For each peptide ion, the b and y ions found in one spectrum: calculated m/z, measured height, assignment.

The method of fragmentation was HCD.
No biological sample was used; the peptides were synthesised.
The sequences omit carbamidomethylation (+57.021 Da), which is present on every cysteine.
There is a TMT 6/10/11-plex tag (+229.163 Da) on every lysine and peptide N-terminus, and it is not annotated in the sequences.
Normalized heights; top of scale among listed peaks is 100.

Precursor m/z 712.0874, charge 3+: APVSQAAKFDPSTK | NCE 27
301.207,2 "b1"
661.408,7 "y4"
712.419,100 "b5"
737.427,12 "b10^2"
917.527,2 "y13^2"

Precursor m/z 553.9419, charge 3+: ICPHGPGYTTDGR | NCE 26
175.119,6 "y1"
232.140,78 "y2"
343.254,2 "b1"
347.167,5 "y3"
369.202,59 "b4^2"
397.713,71 "b5^2"
433.704,26 "y8^2"
446.239,5 "b6^2"
448.215,6 "y4"
462.215,26 "y9^2"
474.750,9 "b7^2"
503.285,17 "b2"
530.744,2 "y10^2"
549.263,16 "y5"
556.281,11 "b8^2"
579.270,3 "y11^2"
606.805,3 "b9^2"
712.326,9 "y6"
714.843,100 "b11^2"
737.397,34 "b4"
743.353,2 "b12^2"
769.348,12 "y7"
794.418,17 "b5"
866.400,42 "y8"
923.422,65 "y9"

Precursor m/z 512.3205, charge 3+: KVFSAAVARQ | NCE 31
147.076,25 "y1"
294.218,32 "b1^2"
303.178,3 "y2"
343.752,43 "b2^2"
374.215,8 "y3"
417.286,59 "b3^2"
460.802,41 "b4^2"
473.283,6 "y4"
496.321,46 "b5^2"
531.839,100 "b6^2"
544.320,22 "y5"
581.373,87 "b7^2"
587.428,3 "b1"
615.357,19 "y6"
616.892,56 "b8^2"
702.389,32 "y7"
849.458,21 "y8"
948.526,10 "y9"
1062.671,3 "b6"

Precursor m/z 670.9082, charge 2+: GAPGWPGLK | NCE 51
287.192,100 "b1"
358.229,62 "b2"
376.276,27 "y1"
455.282,9 "b3"
512.303,26 "b4"
546.381,12 "y3"
643.434,22 "y4"
698.382,2 "b5"

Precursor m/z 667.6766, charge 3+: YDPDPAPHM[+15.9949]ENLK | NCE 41
376.276,30 "y1"
393.234,15 "b1"
489.360,14 "y2"
508.260,86 "b2"
508.773,9 "y6^2"
557.300,5 "y7^2"
603.403,20 "y3"
605.313,5 "b3"
720.340,100 "b4"
732.445,26 "y4"
817.393,5 "b5"
879.481,5 "y5"
888.430,23 "b6"

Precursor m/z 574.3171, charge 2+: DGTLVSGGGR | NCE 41
175.119,47 "y1"
232.140,3 "y2"
345.197,27 "b1"
346.183,11 "y4"
402.219,6 "b2"
433.215,19 "y5"
503.266,49 "b3"
532.284,12 "y6"
616.350,88 "b4"
645.368,13 "y7"
715.419,37 "b5"
746.416,4 "y8"
802.451,18 "b6"
803.437,100 "y9"
859.472,4 "b7"
916.494,11 "b8"

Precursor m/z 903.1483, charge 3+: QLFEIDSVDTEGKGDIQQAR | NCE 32
175.119,23 "y1"
246.156,3 "y2"
358.229,32 "b1"
374.215,3 "y3"
471.313,29 "b2"
502.273,6 "y4"
572.835,3 "y8^2"
601.346,29 "y9^2"
615.357,52 "y5"
618.381,16 "b3"
665.867,6 "y10^2"
716.391,100 "y11^2"
747.424,29 "b4"
773.905,6 "y12^2"
787.406,13 "y7"
823.439,6 "y13^2"
860.508,13 "b5"
866.955,61 "y14^2"
924.468,10 "y15^2"
961.020,10 "b13^2"
975.535,39 "b6"
981.010,16 "y16^2"
989.530,3 "b14^2"
1045.532,13 "y17^2"
1047.044,48 "b15^2"
1062.567,10 "b7"
1103.586,6 "b16^2"
1119.066,19 "y18^2"
1161.635,6 "b8"
1167.615,6 "b17^2"
1175.608,19 "y19^2"
1201.685,3 "y9"
1231.644,13 "b18^2"
1267.163,13 "b19^2"
1276.662,100 "b9"
1431.775,3 "y11"
1506.753,3 "b11"
1546.802,3 "y12"